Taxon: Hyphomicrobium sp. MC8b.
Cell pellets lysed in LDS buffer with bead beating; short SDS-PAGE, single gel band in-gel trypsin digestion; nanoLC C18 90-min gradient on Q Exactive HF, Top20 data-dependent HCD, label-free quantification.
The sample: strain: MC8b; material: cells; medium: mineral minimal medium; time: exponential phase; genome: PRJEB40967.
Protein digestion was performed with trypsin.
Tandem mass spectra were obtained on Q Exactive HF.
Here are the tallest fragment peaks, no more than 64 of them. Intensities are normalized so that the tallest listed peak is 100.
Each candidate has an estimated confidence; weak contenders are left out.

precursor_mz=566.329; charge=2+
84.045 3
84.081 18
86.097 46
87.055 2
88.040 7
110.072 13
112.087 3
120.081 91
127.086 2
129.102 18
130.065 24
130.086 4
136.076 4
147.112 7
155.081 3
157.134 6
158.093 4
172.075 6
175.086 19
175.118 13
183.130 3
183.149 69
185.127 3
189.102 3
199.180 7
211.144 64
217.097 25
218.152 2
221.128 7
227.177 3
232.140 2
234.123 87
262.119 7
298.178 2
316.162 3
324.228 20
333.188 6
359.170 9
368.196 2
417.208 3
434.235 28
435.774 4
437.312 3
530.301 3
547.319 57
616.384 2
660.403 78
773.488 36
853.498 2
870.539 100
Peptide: NFPLILTTGR
Chance of being right: 0.99
Modifications: none | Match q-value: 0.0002 | Order taken from the database: N1-F2
Annotated peaks:
84.045 3 ?
84.081 18 ?
86.097 46 imm(L/I)
87.055 2 a1+
88.040 7 ?
110.072 13 ?
112.087 3 imm(R-NH3)
120.081 91 imm(F)
127.086 2 ?
129.102 18 ?
130.065 24 ?
130.086 4 ?
136.076 4 ?
147.112 7 ?
155.081 3 ?
157.134 6 ?
158.093 4 y1-NH3+
172.075 6 ?
175.086 19 ?
175.118 13 y1+
183.130 3 ?
183.149 69 internal PL-CO
185.127 3 ?
189.102 3 ?
199.180 7 internal LI-CO
211.144 64 internal PL
217.097 25 ?
218.152 2 ?
221.128 7 ?
227.177 3 internal LI
232.140 2 y2+
234.123 87 a2+
262.119 7 b2+
298.178 2 ?
316.162 3 y3-NH3+
324.228 20 internal PLI
333.188 6 y3+
359.170 9 b3+
368.196 2 ?
417.208 3 y4-NH3+
434.235 28 y4+
435.774 4 y8++
437.312 3 internal PLIL
530.301 3 ?
547.319 57 y5+
616.384 2 ?
660.403 78 y6+
773.488 36 y7+
853.498 2 ?
870.539 100 y8+